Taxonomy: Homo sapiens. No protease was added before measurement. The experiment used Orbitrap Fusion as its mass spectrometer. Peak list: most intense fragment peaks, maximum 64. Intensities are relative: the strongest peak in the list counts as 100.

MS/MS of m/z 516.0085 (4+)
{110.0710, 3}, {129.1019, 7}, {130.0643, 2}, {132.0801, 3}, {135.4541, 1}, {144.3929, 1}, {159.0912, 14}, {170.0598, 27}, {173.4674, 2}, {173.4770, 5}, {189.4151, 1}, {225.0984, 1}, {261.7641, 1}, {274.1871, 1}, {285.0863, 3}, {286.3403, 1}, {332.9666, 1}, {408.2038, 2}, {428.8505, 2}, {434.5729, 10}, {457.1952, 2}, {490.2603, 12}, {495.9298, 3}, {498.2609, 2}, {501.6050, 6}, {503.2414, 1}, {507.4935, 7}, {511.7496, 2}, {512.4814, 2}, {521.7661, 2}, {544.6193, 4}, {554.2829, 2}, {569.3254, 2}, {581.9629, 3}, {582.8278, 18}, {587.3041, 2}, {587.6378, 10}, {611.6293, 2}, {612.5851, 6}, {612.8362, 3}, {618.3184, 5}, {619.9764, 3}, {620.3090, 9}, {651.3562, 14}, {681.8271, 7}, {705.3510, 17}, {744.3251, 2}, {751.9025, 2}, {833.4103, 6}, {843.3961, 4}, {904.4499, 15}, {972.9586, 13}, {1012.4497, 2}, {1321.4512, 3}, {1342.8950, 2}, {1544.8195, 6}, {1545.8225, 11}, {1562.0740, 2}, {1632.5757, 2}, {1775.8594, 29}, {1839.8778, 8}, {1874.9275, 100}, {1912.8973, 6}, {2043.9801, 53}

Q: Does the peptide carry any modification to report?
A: None to report.

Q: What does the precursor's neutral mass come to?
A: In daltons, 2060.005, from (m/z − 1.00728) × 4.

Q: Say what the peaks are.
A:
y2: 274.1871
y4: 490.2603
y5: 618.3184
y6: 705.3510
y7: 833.4103
y8: 904.4499
y13++: 751.9025
y13+++: 501.6050
y14+++: 544.6193
y15+++: 587.3041
y16: 1874.9275
y7-H2O++: 408.2038
b7-NH3++: 457.1952
b8-NH3: 1012.4497
parent-NH3++++: 511.7496
imm. W: 159.0912

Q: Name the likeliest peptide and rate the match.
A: WDQETRNVKAQSQTDRV
P(correct): 0.99

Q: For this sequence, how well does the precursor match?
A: The deviation from the calculated m/z of 516.0082 is +0.7 ppm.

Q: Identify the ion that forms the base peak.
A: Identity of m/z 1874.9275: y16 - the last 16 residues (DQETRNVKAQSQTDRV), charge 1+.

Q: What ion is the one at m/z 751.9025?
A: Identity of m/z 751.9025: y13++ - the last 13 residues (TRNVKAQSQTDRV), charge 2+.

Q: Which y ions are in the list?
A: y2, y4, y5, y6, y7, y8, y13, y14, y15 and y16.